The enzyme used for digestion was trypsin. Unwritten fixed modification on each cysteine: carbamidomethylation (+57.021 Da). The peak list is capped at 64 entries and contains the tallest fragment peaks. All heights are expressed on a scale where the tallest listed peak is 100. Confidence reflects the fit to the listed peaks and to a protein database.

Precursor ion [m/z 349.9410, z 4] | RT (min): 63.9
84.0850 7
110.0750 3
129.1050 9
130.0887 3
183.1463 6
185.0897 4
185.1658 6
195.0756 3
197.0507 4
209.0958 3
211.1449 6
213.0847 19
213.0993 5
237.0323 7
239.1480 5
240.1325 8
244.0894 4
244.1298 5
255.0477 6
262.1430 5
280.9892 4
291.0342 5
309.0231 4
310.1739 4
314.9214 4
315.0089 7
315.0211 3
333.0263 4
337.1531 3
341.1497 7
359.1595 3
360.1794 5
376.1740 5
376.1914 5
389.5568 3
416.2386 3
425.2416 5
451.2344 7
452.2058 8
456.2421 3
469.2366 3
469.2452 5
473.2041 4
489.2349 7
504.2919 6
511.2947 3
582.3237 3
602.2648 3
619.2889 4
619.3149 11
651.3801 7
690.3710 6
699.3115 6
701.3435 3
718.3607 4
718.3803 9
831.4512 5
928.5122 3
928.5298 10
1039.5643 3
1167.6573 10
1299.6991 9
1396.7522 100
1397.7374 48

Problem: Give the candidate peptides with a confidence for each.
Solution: PDQKPIVDKNDK
Match probability: 99%

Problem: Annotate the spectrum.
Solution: y1-H2O = 129.11, y1-NH3 = 130.09, a2 = 185.09, b2-H2O = 195.08, b2 = 213.08, y6(3+) = 240.13, y2-H2O = 244.13, y2 = 262.14, y8(3+) = 310.17, b3 = 341.15, y3-NH3 = 359.16, y3 = 376.19, y7(2+) = 416.24, int PIVD = 425.24, b4-H2O = 451.23, b4-NH3 = 452.21, y8-NH3(2+) = 456.24, b4 = 469.24, int DQKP = 469.25, int DKND = 473.20, y4 = 504.29, b9(2+) = 511.29, y5 = 619.31, y6-NH3 = 701.34, y6 = 718.38, y7 = 831.45, y8 = 928.51, y9-NH3 = 1039.56, y10-NH3 = 1167.66, y11 = 1299.70, parent = 1396.75

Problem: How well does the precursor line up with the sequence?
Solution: The error is -0.6 ppm relative to the theoretical m/z of 349.9412.

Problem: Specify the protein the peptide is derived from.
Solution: Cytotoxin associated protein A (cagA, F8V3L7, Helicobacter pylori), residues 41 to 52.